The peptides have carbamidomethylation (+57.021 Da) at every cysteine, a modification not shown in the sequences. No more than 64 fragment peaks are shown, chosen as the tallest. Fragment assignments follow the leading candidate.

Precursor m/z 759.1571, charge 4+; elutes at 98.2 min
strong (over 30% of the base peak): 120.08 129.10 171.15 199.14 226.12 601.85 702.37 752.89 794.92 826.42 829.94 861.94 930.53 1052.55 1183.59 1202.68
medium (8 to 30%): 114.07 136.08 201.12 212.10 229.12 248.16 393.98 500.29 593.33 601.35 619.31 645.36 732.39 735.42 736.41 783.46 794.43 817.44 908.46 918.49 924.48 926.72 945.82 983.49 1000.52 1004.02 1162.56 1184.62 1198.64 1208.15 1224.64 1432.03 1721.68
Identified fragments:
y2 +TK 248.16
y12++ 702.37
y13++ +T 752.89
y14++ +F 826.42
y15++ +A 861.94
y16++ +L 918.49
y18++ +NG 1004.02
y19++ +P 1052.55
y21++ +DF 1183.59
y25+++ 945.82
b2 +VV 199.14
b7 783.46
b8 +F 930.53
b11 +PNG 1198.64
y1-H2O 129.10
y14-CH4SO++ 794.43
y15-CH4SO++ 829.94
a2 171.15
internal-LD-CO 201.12
internal-PN 212.10
internal-LD 229.12
imm. F 120.08
Candidates, best first:
* VVLDKLDFPNGLAFTPDRDAILM(ox)VETK (high, 90%)
PTMs: oxidation on M23 | Chemical formula: C137H221N33O42S | Monoisotopic mass: 3032.5893 Da | Precursor mass error: +3.3 ppm | Share of listed intensity explained: 59% | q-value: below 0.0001 | Protein match: Strictosidine synthase subfamily protein (TGME49_289580, S8F003) | Protein positions: 247-273 | Taxon: Toxoplasma gondii | Observed mass: 3032.599 Da

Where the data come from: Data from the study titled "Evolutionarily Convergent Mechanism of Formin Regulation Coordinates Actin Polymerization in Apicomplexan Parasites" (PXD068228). Sample source (organism): Toxoplasma gondii ME49. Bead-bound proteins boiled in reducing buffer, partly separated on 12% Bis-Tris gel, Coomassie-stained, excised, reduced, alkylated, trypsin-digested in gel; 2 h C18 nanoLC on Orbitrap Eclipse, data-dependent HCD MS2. Sample conditions: strain: ME49; extract: in-gel tryptic digest. The protease here was trypsin. Run on Orbitrap Eclipse.